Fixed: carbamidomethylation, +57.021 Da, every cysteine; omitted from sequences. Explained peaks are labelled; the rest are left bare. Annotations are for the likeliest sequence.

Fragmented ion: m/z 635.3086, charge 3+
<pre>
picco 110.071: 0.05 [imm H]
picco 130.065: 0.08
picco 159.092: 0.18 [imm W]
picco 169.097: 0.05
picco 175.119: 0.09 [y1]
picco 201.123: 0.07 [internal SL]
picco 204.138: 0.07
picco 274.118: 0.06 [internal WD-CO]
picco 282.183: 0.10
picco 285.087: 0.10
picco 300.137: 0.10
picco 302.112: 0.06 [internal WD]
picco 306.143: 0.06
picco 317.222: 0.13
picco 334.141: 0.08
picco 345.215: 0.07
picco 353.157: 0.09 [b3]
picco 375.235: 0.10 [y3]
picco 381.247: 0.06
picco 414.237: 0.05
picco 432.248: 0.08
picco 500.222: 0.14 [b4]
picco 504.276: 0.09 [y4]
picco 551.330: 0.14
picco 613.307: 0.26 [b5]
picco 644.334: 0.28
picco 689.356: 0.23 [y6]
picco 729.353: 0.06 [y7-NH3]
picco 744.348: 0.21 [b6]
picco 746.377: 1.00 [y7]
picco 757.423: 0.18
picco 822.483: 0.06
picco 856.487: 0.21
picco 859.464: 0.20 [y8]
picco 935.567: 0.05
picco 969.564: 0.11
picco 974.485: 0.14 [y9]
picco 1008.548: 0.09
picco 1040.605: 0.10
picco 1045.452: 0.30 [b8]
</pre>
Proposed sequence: NTHFLMWDIGGQESLR
Probability: 0.99
Calculated mass: 1902.9047 Da
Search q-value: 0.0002
Precursor neutral mass: 1902.904 Da
Order not fixed by the main ion series: N1-H3, G11-Q12, S14-L15
Another precursor seems to contribute: MPALVIPEVGSR/2 at m/z 634.85, with b3 (300.137); y6 (644.334); y7 (757.423); y8 (856.487); y9 (969.564); y10 (1040.605)

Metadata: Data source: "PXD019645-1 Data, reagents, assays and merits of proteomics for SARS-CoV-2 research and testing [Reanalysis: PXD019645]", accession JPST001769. The proteins were cleaved with trypsin. Measurements were performed with Orbitrap Fusion Lumos as the instrument.